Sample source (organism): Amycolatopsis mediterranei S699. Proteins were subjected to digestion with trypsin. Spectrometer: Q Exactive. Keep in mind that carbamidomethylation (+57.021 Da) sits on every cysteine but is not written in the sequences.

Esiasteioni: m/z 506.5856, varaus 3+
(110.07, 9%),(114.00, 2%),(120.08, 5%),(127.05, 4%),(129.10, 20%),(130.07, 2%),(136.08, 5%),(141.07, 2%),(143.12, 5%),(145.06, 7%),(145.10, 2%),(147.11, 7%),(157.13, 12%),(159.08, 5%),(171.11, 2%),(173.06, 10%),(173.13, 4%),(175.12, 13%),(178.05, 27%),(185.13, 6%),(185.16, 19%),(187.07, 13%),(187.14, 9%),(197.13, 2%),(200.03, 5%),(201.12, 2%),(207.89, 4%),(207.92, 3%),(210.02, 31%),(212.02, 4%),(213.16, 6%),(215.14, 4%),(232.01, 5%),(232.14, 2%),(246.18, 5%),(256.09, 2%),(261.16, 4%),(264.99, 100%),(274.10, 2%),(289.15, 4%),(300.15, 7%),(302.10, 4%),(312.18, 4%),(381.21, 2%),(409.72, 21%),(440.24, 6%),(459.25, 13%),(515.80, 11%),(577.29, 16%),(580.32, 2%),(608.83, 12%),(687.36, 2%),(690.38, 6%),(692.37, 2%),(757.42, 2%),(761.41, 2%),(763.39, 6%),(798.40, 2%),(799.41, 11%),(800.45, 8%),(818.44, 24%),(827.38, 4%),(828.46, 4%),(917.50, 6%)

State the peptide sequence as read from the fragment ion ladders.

Neutral mass 1516.735 Da (precursor m/z 506.5856, 3+).

y ladder (C-terminus first), start = water + proton (19.018):
y1 175.12: +156.10 = R
y2 312.18: +137.06 = H
y3 440.24: +128.06 = Q
y4 577.29: +137.05 = H
y5 690.38: +113.09 = L/I
y6 761.41: +71.03 = A
y7 818.44: +57.03 = G
y8 917.50: +99.06 = V
Gap between the last y ion and the whole peptide (MH+): 600.24 = an unassigned stretch

Reading from the N-terminal end, the b series starts at a proton (1.007):
b2 173.06: +172.05 = a gap that could be D + G
b3 302.10: +129.04 = E

From b 302.10, y 917.50 and the neutral mass: 299.15 = a gap that could be L/I + W

Partial sequence: [172.05 Da]E[299.15 Da]VGALHQHR. Leu and Ile weigh the same, so both are written L.

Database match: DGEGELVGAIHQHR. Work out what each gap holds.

DG accounts for the 172.05 gap (calc. 172.048).
GEL accounts for the 299.15 gap (calc. 299.148).
Calculated mass 1516.738 Da; observed 1516.735 Da.

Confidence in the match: 99%
Peak labels: 110.07 immonium H, 145.06 a2, 173.06 b2, 175.12 y1, 274.10 a3, 289.15 y4++, 300.15 internal GEL, 302.10 b3, 312.18 y2, 381.21 y6++, 409.72 y7++, 440.24 y3, 459.25 y8++, 515.80 y9++, 577.29 y4, 580.32 y10++, 608.83 y11++, 690.38 y5, 761.41 y6, 818.44 y7, 917.50 y8